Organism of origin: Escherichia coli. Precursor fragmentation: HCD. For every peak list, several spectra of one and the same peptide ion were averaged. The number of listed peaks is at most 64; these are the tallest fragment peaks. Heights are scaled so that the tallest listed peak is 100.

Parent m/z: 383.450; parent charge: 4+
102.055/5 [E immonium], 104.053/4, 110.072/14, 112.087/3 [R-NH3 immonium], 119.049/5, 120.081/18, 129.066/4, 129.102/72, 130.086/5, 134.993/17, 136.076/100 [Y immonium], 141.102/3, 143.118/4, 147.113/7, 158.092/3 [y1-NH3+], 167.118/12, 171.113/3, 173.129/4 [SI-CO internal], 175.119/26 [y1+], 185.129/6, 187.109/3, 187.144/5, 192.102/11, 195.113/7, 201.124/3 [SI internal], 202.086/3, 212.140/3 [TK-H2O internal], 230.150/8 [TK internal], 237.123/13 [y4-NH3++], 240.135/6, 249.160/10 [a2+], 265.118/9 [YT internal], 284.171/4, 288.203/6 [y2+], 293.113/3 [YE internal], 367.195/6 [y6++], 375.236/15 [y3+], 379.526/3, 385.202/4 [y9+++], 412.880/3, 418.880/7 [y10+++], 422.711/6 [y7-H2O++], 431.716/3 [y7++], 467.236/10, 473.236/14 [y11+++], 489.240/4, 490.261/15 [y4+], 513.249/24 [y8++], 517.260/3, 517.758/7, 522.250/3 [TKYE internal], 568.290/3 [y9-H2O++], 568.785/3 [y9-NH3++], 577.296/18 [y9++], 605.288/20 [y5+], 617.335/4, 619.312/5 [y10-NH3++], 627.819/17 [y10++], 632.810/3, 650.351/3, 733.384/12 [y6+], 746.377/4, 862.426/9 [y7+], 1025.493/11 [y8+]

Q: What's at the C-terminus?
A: That is arginine (R).

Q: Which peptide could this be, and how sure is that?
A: LYTKYEKDDSIR
Chance of being right: 99%